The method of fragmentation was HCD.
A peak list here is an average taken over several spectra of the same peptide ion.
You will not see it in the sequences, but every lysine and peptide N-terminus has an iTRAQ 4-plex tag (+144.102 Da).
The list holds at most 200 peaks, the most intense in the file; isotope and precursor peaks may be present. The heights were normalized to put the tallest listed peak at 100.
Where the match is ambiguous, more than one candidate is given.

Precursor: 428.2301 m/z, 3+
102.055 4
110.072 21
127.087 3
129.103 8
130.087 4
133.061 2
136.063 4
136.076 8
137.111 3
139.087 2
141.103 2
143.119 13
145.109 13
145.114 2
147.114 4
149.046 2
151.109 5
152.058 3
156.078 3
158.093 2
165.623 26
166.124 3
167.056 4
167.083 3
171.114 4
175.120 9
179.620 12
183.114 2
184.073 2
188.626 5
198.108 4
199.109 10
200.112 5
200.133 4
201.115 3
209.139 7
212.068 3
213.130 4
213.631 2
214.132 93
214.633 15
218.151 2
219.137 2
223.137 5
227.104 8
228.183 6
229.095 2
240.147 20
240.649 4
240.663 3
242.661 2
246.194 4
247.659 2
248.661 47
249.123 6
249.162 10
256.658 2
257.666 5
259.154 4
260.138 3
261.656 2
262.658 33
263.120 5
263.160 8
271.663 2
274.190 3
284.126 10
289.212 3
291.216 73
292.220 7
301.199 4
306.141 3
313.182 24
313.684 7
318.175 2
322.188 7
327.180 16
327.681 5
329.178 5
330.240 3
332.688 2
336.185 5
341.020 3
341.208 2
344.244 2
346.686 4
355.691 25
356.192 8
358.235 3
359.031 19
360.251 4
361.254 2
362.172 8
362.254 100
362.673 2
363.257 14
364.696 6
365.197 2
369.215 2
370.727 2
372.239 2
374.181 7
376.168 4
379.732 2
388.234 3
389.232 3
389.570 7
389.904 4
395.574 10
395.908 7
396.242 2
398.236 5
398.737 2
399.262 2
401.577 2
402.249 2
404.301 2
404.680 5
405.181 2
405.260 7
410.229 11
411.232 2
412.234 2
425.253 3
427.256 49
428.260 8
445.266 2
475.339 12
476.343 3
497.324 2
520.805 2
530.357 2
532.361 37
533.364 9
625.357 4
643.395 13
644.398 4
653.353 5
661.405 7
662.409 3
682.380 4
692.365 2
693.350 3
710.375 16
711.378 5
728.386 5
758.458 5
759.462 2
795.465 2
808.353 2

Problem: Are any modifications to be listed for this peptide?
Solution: Yes, as follows: phosphorylation on S3.

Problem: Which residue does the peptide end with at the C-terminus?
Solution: Lysine, symbol K.

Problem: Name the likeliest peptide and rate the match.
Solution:
1. RGS[+79.9663]PEGLAK [very strong]

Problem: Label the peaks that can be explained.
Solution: 362.254 y2 | 214.132 b3-H3PO4 2+ | 291.216 y1 | 532.361 y4 | 262.658 b4-H3PO4 2+ | 355.691 b6-H3PO4 2+ | 710.375 b6-H3PO4 | 327.180 b5-H3PO4 2+ | 214.633 b3-H3PO4 2+ M+1 | 363.257 y2 M+1 | 143.119 internal GL-CO | 643.395 y5-H2O | 145.109 cleaved tag | 475.339 y3 | 179.620 b2 2+ | 199.109 internal PE-CO | 284.126 internal PEG | 395.574 parent-H3PO4 3+ | 533.364 y4 M+1 | 356.192 b6-H3PO4 2+ M+1 | 227.104 internal PE | 263.160 b4-H3PO4 2+ M+1 | 661.405 y5 | 395.908 parent-H3PO4 3+ M+1 | 292.220 y1 M+1 | 263.120 b3 2+ | 711.378 b6-H3PO4 M+1 | 151.109 b1 2+ | 653.353 b5-H3PO4 | 758.458 y6 | 404.680 b6 2+ | 327.681 b5-H3PO4 2+ M+1 | 171.114 internal GL | 102.055 immonium E | 644.398 y5-H2O M+1 | 376.168 b5 2+ | 330.240 a2 | 358.235 b2 | 274.190 y1-NH3 | 476.343 y3 M+1 | 662.409 y5 M+1 | 412.234 b7-H3PO4 2+ | 370.727 y6-H2O 2+ | 396.242 parent-H3PO4 3+ M+2 | 379.732 y6 2+ | 405.181 b6 2+ M+1 | 341.208 b2-NH3 | 344.244 y2-H2O | 759.462 y6 M+1 | 808.353 b6

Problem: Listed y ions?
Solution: y1, y2, y3, y4, y5 and y6.